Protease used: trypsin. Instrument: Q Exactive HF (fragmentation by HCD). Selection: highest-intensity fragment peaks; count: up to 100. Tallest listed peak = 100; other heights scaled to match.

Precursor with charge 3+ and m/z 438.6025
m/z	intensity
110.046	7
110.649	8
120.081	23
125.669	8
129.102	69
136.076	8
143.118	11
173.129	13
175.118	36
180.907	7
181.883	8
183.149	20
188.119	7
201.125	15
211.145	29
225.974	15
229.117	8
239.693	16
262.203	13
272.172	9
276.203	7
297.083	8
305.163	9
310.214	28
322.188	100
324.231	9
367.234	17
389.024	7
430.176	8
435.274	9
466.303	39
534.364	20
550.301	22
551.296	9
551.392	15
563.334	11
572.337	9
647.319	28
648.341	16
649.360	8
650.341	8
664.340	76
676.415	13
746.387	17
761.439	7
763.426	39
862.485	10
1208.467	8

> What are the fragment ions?
175.118 [y1 +R] | 322.188 [y2 +F] | 550.301 [y4 +LD] | 664.340 [y5 +N] | 862.485 [y7 +VV] | 551.392 [b5] | 276.203 [b5(2+)] | 305.163 [y2-NH3] | 647.319 [y5-NH3] | 746.387 [y6-NH3] | 534.364 [b5-NH3] | 183.149 [internal PL-CO] | 201.125 [internal LD-CO] | 211.145 [internal PL] | 229.117 [internal LD] | 310.214 [internal PLV] | 120.081 [Imm-F]

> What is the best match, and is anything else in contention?
LKPLVVNLDFR
Reliability: very strong